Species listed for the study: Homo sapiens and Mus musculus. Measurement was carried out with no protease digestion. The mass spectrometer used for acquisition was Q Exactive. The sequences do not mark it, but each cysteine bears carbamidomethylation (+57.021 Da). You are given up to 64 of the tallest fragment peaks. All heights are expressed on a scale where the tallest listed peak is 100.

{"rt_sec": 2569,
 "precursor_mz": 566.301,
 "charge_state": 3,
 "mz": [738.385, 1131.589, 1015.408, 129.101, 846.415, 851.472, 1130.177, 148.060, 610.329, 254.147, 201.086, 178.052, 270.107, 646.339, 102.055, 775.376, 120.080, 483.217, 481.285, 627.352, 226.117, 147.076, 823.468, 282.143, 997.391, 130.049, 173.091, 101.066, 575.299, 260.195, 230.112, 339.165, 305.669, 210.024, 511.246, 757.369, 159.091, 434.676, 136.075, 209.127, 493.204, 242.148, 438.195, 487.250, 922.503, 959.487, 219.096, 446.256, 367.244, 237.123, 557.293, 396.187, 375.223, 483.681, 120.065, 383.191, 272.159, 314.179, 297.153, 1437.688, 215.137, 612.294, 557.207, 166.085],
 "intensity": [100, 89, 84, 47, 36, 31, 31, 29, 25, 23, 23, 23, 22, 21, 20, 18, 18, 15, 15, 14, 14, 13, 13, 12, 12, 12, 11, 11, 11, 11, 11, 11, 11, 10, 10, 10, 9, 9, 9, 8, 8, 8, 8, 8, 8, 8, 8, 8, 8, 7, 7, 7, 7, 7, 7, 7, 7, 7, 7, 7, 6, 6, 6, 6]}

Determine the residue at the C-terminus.
Leucine or isoleucine, symbol L/I.

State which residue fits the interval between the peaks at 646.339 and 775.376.
They sit 129.037 apart, and that matches glutamate (E) (residue mass 129.043).

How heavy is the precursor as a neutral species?
Taking the proton mass 1.00728 off the m/z and then multiplying by 3 gives 1695.881 Da.

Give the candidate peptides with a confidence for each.
RPLNEQIAEAEADKI [almost certain]

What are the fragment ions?
102.06 (Imm-E); 260.20 (y2+); 297.15 (b5-NH3++); 305.67 (b5++); 367.24 (b3+); 375.22 (y3+); 446.26 (y4+); 481.29 (b4+); 557.29 (y5-H2O+); 575.30 (y5+); 610.33 (b5+); 646.34 (y6+); 738.39 (b6+); 757.37 (y7-H2O+); 775.38 (y7+); 823.47 (a7+); 846.42 (y8+); 851.47 (b7+); 922.50 (b8+); 959.49 (y9+); 1437.69 (b13+)